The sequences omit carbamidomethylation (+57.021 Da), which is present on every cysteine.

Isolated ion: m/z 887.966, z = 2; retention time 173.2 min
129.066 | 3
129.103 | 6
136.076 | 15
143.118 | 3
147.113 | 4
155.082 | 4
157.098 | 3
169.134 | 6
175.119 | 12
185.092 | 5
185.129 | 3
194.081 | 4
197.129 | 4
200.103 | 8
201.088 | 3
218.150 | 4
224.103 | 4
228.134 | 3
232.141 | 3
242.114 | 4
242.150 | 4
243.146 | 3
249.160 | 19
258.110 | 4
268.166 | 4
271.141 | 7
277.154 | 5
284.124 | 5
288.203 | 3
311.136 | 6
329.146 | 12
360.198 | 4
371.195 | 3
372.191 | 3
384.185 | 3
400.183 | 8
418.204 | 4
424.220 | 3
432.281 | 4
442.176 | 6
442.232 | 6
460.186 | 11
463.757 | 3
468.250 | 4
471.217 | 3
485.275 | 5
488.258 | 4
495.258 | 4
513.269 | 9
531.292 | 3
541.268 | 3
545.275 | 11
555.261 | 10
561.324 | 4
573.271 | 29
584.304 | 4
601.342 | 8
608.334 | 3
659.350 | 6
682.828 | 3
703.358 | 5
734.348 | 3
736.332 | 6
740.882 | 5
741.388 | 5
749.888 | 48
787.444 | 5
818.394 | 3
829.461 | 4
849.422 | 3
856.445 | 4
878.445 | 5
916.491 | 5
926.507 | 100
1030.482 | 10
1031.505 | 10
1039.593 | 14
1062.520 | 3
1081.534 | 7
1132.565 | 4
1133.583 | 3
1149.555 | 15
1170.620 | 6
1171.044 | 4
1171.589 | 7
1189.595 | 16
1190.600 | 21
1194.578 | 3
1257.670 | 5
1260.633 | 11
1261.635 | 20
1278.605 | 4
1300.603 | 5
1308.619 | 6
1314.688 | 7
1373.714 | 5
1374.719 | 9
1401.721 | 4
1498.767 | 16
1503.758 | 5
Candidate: YIPSGSMLPGLQIQDR
Estimated confidence: 0.99
Runners-up: none
Formula: C78H127N21O24S
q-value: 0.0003
Residues the ladder does not order: Y1-I2, G10-L11, Q14-D15
Fragment annotation: 136.08 [imm Y], 175.12 [y1], 224.10 [internal PSG-18], 242.11 [internal PSG], 249.16 [a2], 268.17 [internal LPG], 277.15 [b2], 329.15 [internal PSGS], 418.20 [y3], 460.19 [internal PSGSM], 463.76 [y8^2], 531.29 [y4], 573.27 [internal PSGSML], 659.35 [y5], 736.33 [b7], 740.88 [y14-18^2], 741.39 [y14-17^2], 749.89 [y14^2], 829.46 [y7], 849.42 [b8], 926.51 [y8], 1039.59 [y9], 1170.62 [y10], 1257.67 [y11], 1314.69 [y12], 1401.72 [y13], 1498.77 [y14]
Probably co-isolated: AAGAELAGDEDLVETIAK [z=2] - 147.11 [y1], 200.10 [b3], 218.15 [y2], 271.14 [b4], 400.18 [b5], 432.28 [y4], 513.27 [b6], 561.32 [y5], 584.30 [b7], 1189.60 [y11], 1260.63 [y12], 1373.71 [y13]

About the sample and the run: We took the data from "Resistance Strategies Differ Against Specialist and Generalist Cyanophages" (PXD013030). Experimental condition: organism: Synechococcus; treatment: cyanophage infection. The protease here was trypsin. Mass spectrometer: Q Exactive. Fragmentation method: HCD.